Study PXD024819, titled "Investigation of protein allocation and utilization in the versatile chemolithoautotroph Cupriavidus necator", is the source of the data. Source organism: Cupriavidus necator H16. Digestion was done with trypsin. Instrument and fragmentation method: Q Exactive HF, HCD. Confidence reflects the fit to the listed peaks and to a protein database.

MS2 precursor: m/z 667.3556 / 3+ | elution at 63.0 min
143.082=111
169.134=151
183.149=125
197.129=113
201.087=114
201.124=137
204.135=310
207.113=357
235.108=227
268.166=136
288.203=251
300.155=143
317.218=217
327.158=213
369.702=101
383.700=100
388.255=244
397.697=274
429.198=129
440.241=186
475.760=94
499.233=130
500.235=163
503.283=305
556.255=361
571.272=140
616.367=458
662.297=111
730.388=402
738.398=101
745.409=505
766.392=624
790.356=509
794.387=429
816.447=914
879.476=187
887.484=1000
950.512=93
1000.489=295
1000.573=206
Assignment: YAPVAC[+57.0215]AGPLLAAEIDALGK - 99%
PTMs: carbamidomethylation on C6
Chemical formula: C90H146N22O27S
Error: +0.1 ppm
Explained intensity: 66%
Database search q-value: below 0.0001
Taxon: Cupriavidus necator
Observed mass: 1999.045 Da
Peak annotations:
143.082,internal AA
169.134,internal PV-CO
197.129,internal PV
201.087,internal AE
204.135,y2
207.113,a2
235.108,b2
268.166,internal APV
300.155,internal IDA
317.218,y3
388.255,y4
429.198,internal AEID
499.233,internal PVAC[+57.0215]A
503.283,y5
556.255,internal PVAC[+57.0215]AG
616.367,y6
662.297,b6
745.409,y7
790.356,b8
816.447,y8
887.484,y9
1000.489,b10
1000.573,y10